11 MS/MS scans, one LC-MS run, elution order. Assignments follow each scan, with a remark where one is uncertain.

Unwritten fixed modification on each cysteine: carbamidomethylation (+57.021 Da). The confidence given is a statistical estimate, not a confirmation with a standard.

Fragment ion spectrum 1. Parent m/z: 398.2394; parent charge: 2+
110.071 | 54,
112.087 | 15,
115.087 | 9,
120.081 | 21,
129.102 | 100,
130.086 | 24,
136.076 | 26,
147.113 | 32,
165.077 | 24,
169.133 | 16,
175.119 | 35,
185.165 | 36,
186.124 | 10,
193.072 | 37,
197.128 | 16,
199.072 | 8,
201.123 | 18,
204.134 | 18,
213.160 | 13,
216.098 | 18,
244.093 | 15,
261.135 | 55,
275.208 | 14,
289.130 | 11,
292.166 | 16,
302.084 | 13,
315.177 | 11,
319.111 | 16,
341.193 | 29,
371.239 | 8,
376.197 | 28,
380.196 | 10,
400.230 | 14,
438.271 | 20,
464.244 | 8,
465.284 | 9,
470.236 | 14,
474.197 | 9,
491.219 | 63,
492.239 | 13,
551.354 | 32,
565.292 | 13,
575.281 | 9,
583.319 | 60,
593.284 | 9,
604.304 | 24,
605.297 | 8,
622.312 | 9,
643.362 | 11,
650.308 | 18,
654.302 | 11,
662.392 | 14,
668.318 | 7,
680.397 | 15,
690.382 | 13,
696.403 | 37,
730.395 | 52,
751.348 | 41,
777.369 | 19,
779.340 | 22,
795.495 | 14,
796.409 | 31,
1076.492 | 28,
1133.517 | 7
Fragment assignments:
- immonium H, 110.071
- y1-H2O, 129.102
- y1-NH3, 130.086
- y1, 147.113
- a2, 185.165
- y2-H2O, 186.124
- y2, 204.134
- b2, 213.160
- y5++, 292.166
- y3, 341.193
- internal LEH, 380.196
- y4, 470.236
- y5, 583.319
- y6, 696.403
Candidate sequences:
  VLLEHGK	95%

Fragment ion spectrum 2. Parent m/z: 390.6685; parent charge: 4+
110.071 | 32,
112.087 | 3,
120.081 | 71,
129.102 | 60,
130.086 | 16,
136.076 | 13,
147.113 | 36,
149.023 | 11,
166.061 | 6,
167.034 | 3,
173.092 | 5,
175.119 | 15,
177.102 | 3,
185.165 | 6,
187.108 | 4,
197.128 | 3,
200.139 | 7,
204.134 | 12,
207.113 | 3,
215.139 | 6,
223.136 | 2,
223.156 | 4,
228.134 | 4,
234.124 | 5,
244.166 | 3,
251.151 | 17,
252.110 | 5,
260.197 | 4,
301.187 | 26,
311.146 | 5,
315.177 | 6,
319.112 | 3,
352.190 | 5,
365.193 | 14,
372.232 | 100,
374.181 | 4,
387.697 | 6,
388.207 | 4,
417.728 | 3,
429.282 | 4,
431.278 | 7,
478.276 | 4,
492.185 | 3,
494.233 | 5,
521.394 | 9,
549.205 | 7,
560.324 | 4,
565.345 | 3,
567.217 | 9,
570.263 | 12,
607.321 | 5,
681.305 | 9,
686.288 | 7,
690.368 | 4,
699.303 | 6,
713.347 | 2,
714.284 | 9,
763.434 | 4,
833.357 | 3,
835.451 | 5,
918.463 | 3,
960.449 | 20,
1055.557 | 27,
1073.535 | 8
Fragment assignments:
- immonium H, 110.071
- immonium F, 120.081
- y1-H2O, 129.102
- y1-NH3, 130.086
- y1, 147.113
- y5, 570.263
- y6-H2O, 681.305
- a7, 686.288
- y6, 699.303
- b7, 714.284
Candidate sequences:
  FEDHGAGFEGDNHK	75%

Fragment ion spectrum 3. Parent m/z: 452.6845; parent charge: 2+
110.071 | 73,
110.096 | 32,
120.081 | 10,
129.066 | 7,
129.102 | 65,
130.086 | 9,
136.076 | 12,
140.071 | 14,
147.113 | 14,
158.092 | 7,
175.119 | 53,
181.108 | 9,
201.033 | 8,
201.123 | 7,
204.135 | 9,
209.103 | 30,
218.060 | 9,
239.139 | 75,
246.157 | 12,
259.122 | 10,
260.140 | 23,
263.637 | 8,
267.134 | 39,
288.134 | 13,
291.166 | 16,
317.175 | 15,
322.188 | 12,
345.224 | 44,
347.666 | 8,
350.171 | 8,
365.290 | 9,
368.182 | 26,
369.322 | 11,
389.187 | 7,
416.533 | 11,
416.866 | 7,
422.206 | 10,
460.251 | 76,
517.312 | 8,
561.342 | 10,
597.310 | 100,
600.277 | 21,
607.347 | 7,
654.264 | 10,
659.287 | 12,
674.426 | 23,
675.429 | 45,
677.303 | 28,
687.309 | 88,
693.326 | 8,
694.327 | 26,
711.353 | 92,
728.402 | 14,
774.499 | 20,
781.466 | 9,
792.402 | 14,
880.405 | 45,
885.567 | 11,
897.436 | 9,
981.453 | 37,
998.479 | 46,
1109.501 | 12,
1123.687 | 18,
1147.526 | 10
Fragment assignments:
- immonium F, 120.081
- immonium Y, 136.076
- y1-NH3, 158.092
- y1, 175.119
- b2, 218.060
- y4, 600.277
- y5, 687.309
Candidate sequences:
  GCSFYDR	25%

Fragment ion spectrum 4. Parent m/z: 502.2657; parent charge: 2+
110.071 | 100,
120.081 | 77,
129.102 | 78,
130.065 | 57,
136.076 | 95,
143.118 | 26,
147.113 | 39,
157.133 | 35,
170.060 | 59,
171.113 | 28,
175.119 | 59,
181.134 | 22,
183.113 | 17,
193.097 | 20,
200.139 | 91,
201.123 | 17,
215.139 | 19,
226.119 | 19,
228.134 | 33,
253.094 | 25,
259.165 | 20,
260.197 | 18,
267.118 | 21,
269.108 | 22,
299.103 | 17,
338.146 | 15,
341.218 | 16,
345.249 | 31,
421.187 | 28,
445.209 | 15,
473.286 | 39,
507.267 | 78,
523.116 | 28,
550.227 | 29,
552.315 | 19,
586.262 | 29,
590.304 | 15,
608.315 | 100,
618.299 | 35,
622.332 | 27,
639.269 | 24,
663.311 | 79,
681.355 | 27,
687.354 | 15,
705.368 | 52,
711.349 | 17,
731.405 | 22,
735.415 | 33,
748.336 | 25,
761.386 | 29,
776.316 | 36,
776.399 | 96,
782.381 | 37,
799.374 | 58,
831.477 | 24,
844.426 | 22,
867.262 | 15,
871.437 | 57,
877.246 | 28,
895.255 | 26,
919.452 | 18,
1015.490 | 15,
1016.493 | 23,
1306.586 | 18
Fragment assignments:
- y1-H2O, 129.102
- y1, 147.113
- a2, 200.139
- b2, 228.134
- b3, 341.218
- y3, 421.187
- y4, 550.227
- y5, 663.311
- y6, 776.399
Candidate sequences:
  NLLLECNK	80%
Probably co-isolated: GYIHDVGGPTANFR/3 at m/z 501.92, with y1 175.119, y4 507.267, b5 586.262, y5 608.315, y6 705.368, b8 799.374

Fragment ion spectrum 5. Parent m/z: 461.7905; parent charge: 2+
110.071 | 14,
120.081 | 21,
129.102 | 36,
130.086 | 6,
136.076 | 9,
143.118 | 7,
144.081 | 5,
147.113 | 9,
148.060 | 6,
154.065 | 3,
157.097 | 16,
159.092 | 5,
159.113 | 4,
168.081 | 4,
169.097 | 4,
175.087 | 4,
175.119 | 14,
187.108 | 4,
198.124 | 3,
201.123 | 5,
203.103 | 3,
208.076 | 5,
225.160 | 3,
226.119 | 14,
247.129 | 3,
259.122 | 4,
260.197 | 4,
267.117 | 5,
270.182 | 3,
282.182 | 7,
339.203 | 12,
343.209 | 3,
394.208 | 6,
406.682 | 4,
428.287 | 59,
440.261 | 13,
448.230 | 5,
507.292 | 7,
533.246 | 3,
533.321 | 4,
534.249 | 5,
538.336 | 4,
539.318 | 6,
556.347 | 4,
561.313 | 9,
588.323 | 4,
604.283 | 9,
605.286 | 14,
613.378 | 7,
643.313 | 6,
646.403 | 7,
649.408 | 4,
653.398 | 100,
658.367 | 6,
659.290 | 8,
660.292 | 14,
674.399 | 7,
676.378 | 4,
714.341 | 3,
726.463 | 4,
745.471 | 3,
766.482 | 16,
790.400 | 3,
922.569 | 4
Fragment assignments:
- a2, 129.102
- y1-NH3, 130.086
- y1, 147.113
- b2, 157.097
- internal PA, 169.097
- internal PQ-CO, 198.124
- internal PQ, 226.119
- y2, 260.197
- b3, 270.182
- internal PAL, 282.182
- internal LPQ, 339.203
- internal PQPA, 394.208
- y4, 428.287
- internal PQPAL, 507.292
- y5-NH3, 539.318
- y5, 556.347
- y6, 653.398
- y7, 766.482
- parent, 922.569
Candidate sequences:
  GVLPQPALK	95%

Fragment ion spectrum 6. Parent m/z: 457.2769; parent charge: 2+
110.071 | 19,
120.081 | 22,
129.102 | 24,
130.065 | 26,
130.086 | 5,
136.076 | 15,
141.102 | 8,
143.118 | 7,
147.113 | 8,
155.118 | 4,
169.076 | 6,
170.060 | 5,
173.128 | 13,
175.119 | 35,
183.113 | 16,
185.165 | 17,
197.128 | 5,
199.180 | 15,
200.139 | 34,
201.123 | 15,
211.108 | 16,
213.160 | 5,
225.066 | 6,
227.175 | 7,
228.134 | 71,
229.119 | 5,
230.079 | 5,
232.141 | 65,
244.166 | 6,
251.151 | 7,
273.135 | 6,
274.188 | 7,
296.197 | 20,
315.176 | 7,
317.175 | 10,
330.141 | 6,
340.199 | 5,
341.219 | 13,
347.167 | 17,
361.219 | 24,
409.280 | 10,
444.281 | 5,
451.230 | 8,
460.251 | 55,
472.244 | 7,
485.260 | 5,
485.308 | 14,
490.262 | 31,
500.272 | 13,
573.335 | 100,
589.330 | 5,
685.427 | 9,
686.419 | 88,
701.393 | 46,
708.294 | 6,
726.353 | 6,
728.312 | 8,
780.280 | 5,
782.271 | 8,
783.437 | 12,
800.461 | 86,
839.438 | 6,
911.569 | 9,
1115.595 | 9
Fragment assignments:
- y1, 175.119
- internal IL-CO, 199.180
- a2, 200.139
- internal ID-CO, 201.123
- b2-NH3, 211.108
- internal IL, 227.175
- b2, 228.134
- internal ID, 229.119
- y2, 232.141
- y3-NH3, 330.141
- b3, 341.219
- y3, 347.167
- y4, 460.251
- y5, 573.335
- y6, 686.419
- y7-NH3, 783.437
- y7, 800.461
Candidate sequences:
  INILIDGR	99%

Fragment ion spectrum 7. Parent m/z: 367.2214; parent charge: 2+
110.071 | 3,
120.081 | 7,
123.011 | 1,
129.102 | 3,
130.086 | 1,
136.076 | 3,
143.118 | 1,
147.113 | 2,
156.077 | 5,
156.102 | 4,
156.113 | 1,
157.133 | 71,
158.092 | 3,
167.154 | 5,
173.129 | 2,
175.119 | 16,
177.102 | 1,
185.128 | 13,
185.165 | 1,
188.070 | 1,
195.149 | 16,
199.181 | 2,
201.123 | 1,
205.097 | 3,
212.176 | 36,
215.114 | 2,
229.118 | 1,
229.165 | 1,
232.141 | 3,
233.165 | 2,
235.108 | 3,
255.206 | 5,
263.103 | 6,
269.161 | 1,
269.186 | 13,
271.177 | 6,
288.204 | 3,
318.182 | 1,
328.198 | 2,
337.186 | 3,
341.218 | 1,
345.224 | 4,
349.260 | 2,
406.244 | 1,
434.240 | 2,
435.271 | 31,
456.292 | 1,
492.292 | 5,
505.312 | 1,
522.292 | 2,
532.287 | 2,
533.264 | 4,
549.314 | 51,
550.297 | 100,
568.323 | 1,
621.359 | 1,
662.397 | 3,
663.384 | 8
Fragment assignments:
- immonium F, 120.081
- a2, 157.133
- y1-NH3, 158.092
- y1, 175.119
- b2, 185.128
- y2-NH3, 215.114
- y2, 232.141
- internal LGF, 318.182
- y3-NH3, 328.198
- y3, 345.224
- y4, 492.292
- y5-NH3, 532.287
- y5, 549.314
- y6, 662.397
Candidate sequences:
  ALGFLGR	95%

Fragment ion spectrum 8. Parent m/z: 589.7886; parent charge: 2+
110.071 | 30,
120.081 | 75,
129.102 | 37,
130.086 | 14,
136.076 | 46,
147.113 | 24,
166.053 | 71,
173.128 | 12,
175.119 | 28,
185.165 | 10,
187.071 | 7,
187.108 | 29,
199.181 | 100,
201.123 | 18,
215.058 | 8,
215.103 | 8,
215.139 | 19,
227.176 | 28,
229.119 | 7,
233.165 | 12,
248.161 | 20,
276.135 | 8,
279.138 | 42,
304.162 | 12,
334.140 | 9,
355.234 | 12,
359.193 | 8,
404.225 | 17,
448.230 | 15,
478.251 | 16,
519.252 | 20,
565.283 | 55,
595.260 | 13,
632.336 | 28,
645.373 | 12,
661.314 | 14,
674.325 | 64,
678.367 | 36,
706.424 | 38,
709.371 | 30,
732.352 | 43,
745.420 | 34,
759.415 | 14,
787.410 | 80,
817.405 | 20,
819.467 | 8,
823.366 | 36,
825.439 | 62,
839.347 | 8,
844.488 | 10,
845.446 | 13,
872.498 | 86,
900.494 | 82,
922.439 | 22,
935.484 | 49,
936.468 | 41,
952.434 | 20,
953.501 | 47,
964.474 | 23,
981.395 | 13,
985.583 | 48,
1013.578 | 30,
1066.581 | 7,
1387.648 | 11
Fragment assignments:
- immonium F, 120.081
- y1, 175.119
- b2, 187.071
- y2, 304.162
- b3, 334.140
- y5, 661.314
- y6, 732.352
Candidate sequences:
  DAFIAIEDER	90%
Probably co-isolated: LIQFISTETK/2 at m/z 590.33, with y1 147.113, b2 227.176, y2 248.161, b3 355.234, y4 478.251, y5 565.283, y6 678.367, y7 825.439, y9 1066.581

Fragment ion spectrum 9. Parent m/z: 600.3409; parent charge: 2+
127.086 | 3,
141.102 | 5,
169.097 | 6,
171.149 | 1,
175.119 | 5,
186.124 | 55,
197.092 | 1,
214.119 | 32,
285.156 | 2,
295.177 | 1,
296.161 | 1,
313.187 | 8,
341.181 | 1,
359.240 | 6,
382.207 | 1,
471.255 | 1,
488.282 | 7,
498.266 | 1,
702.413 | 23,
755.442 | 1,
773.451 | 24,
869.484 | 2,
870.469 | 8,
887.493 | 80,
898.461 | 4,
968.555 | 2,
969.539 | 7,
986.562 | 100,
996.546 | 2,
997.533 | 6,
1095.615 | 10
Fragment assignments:
- y1, 175.119
- a2, 186.124
- b2-NH3, 197.092
- b2, 214.119
- internal VNA, 285.156
- b3-H2O, 295.177
- b3-NH3, 296.161
- b3, 313.187
- y3, 359.240
- y4-NH3, 471.255
- y4, 488.282
- b5, 498.266
- y6, 702.413
- y7-H2O, 755.442
- y7, 773.451
- y8-H2O, 869.484
- y8-NH3, 870.469
- y8, 887.493
- y9-H2O, 968.555
- y9-NH3, 969.539
- y9, 986.562
Candidate sequences:
  NVVNATIEALR	99%

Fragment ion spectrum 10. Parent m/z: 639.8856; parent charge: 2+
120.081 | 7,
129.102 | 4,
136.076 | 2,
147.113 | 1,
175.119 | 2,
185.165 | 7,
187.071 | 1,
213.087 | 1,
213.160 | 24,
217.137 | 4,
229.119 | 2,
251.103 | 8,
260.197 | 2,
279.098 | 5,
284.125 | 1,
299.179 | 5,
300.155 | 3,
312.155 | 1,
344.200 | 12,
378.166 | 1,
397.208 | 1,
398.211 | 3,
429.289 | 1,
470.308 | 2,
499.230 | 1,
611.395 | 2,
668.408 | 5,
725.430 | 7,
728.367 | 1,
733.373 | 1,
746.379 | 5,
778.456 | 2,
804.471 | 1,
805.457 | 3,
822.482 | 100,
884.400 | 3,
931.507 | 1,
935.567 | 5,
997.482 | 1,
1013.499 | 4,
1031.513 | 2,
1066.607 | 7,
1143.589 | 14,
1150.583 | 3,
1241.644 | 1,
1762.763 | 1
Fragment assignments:
- y1, 175.119
- a2, 185.165
- b2, 213.160
- b3, 344.200
- y4, 470.308
- y6, 668.408
- y7, 725.430
- y8-H2O, 804.471
- y8-NH3, 805.457
- y8, 822.482
- y9, 935.567
- y10, 1066.607
Candidate sequences:
  LVMIPGPTPVVR	98%

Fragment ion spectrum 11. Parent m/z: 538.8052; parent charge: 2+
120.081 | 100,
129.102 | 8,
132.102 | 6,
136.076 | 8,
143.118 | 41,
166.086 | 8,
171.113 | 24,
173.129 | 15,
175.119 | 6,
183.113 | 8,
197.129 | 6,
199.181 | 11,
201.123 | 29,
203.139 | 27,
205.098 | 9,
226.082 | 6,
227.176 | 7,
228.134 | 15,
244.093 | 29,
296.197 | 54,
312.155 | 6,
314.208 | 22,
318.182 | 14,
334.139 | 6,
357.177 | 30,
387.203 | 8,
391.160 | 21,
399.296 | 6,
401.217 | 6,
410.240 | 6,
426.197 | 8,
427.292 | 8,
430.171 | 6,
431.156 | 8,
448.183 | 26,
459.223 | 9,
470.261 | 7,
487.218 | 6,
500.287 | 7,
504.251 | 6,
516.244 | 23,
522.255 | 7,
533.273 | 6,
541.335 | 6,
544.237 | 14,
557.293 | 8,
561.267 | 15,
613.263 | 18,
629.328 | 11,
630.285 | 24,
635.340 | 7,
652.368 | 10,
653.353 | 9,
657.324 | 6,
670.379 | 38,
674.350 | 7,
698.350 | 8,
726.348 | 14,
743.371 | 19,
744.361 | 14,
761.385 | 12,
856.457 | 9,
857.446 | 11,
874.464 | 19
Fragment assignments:
- y1-H2O, 129.102
- a2, 199.181
- b2, 227.176
- b5, 541.335
- y5, 635.340
- b6-H2O, 652.368
- b6-NH3, 653.353
- b6, 670.379
Candidate sequences:
  LLNTVEIM[Oxidation]K	35%

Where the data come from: Digest: trypsin. What were the spectra measured on? Orbitrap Exploris 480.